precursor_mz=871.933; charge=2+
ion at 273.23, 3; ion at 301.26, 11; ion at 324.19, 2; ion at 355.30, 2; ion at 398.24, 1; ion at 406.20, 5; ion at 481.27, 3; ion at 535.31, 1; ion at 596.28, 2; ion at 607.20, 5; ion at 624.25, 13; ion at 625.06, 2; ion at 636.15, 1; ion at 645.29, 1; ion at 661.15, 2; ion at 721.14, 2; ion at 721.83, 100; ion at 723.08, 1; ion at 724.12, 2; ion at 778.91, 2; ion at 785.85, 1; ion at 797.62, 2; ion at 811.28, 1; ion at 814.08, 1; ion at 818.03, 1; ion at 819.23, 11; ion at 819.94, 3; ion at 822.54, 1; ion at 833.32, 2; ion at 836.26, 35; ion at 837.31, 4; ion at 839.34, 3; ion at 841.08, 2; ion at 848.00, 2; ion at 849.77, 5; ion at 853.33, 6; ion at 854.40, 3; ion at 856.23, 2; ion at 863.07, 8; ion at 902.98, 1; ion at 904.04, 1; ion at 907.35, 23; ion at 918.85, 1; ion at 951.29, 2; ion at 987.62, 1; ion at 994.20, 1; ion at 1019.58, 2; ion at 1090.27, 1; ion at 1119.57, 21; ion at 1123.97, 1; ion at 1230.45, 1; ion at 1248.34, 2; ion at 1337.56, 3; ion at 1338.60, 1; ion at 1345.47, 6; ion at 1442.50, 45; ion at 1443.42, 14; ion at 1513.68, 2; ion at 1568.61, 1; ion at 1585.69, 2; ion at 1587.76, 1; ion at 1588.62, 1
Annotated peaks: y(13)++ at 721.83 | y(13) at 1442.50 | y(7) at 836.26 | b(7) at 907.35 | y(10) at 1119.57 | y(13) 13C at 1443.42 | b(4) at 624.25 | b(1) at 301.26 | y(7)-NH3 at 819.23 | precursor-H2O++ at 863.07 | y(12) at 1345.47 | b(4)-NH3 at 607.20 | y(3) at 406.20 | y(7) 13C at 837.31 | b(11) at 1337.56 | a(1) at 273.23 | b(4) 13C at 625.06 | y(5) at 636.15 | b(11) 13C at 1338.60 | b(13) at 1568.61
First choice: (tmt)-APPEPADSLTEAC(cam)R (confidence 0.99)
Modifications: a TMT 6/10/11-plex tag on the N-terminus and carbamidomethylation on C13
Elemental formula: C70[13C]4H120N19[15N]O26S
Calculated mass: 1741.8508 Da
Explained intensity: 81%
Bond coverage: 7 of 13

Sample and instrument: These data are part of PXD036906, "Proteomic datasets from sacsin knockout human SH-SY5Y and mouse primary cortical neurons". The biological material was derived from Mus musculus. Proteins were cut into peptides with trypsin. Ions fragmented via CID. Fragment m/z values are accurate only to about 0.5.